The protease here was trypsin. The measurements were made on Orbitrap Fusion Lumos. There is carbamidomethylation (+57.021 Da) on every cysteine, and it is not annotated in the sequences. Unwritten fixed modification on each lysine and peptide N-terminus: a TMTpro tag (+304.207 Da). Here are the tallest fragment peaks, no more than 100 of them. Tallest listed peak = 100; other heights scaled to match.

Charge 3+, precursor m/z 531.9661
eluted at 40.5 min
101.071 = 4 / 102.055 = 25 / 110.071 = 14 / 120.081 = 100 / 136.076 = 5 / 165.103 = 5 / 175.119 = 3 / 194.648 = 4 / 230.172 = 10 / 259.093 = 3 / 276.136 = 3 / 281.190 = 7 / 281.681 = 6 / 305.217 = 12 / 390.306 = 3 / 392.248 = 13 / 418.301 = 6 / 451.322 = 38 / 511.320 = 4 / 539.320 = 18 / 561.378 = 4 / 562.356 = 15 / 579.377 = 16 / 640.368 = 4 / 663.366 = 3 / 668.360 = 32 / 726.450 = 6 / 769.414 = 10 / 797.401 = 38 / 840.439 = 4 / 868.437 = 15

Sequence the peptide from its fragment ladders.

With m/z 531.9661 and charge 3+, the precursor has a neutral mass of 1592.876 Da.

The y series is read from the C-terminus and starts from water plus a proton (19.018):
y1 451.322: +432.304 = K(+304.21)
y2 579.377: +128.055 = Q
y3 726.450: +147.073 = F
Final y -> MH+: 867.43 = a gap (residues unknown)

b-ion ladder, read starting at the N-terminus, from a single proton (1.007):
b1 392.248: +391.241 = S with the terminal +304.21
b2 539.320: +147.072 = F
b3 668.360: +129.040 = E
b4 797.401: +129.041 = E
b5 868.437: +71.036 = A
From the last b ion to the whole peptide (MH+ - H2O): 707.44 = a gap (residues unknown)

Calculated mass 1592.870 Da; matched peptide SFEEAFQK.

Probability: 99%
Explained peaks: 451.32 [y1] | 579.38 [y2] | 726.45 [y3] | 392.25 [b1] | 539.32 [b2] | 668.36 [b3] | 797.40 [b4] | 868.44 [b5] | 562.36 [y2-NH3] | 281.68 [y2-NH3++] | 511.32 [a2] | 640.37 [a3] | 259.09 [internal-EE] | 276.14 [internal-FQ] | 101.07 [imm. Q] | 102.06 [imm. E] | 120.08 [imm. F] | 305.22 [whole tag]